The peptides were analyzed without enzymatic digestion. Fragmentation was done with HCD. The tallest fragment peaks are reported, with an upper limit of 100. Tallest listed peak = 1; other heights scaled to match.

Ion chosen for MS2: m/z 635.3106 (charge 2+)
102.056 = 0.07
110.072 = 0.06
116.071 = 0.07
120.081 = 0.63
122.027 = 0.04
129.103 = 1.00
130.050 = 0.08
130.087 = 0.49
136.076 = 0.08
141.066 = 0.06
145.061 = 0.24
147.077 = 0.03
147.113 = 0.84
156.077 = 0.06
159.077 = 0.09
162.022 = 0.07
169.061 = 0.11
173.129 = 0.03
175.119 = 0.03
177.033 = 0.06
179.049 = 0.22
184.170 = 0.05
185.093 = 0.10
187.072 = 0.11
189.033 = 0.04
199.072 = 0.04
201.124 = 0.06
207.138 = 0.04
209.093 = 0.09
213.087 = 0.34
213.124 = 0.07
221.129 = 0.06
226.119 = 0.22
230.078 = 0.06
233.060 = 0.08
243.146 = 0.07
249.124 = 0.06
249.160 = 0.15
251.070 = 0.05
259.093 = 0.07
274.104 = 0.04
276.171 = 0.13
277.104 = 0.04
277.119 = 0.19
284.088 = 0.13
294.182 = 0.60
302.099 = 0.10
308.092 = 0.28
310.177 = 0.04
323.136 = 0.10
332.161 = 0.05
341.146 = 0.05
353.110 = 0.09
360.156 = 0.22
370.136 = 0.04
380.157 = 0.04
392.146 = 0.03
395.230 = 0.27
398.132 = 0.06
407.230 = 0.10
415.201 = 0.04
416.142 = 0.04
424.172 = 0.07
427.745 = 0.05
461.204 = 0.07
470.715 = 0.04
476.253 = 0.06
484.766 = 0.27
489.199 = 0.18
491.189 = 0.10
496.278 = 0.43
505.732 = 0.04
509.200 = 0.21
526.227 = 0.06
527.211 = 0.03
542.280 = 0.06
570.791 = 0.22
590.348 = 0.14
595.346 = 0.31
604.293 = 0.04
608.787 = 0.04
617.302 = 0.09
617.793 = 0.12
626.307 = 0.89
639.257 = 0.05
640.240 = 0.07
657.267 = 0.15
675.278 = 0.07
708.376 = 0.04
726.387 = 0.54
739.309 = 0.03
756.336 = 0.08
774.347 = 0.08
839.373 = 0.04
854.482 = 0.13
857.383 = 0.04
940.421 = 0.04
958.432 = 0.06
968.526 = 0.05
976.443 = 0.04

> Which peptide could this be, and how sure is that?
EGDNKMVTTFK (very strong, 99%)

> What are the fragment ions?
m/z 102.056: a1
m/z 120.081: imm(F)
m/z 129.103: y1-H2O
m/z 130.087: y1-NH3
m/z 147.113: y1
m/z 159.077: a2
m/z 169.061: b2-H2O
m/z 173.129: internal-VT-CO
m/z 187.072: b2
m/z 201.124: internal-VT
m/z 221.129: internal-TF-CO
m/z 230.078: internal-DN
m/z 243.146: internal-NK
m/z 249.124: internal-TF
m/z 274.104: a3
m/z 276.171: y2-H2O
m/z 284.088: b3-H2O
m/z 294.182: y2
m/z 302.099: b3
m/z 395.230: y3
m/z 398.132: b4-H2O
m/z 416.142: b4
m/z 427.745: y7²⁺
m/z 476.253: y8-NH3²⁺
m/z 484.766: y8²⁺
m/z 496.278: y4
m/z 526.227: b5-H2O
m/z 527.211: b5-NH3
m/z 542.280: y9²⁺
m/z 570.791: y10²⁺
m/z 595.346: y5
m/z 626.307: p-H2O²⁺
m/z 657.267: b6-H2O
m/z 675.278: b6
m/z 708.376: y6-H2O
m/z 726.387: y6
m/z 756.336: b7-H2O
m/z 774.347: b7
m/z 854.482: y7
m/z 857.383: b8-H2O
m/z 958.432: b9-H2O
m/z 968.526: y8
m/z 976.443: b9

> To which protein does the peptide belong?
Fatty acid-binding protein, liver (Fabp1, P12710), residues 86 to 96.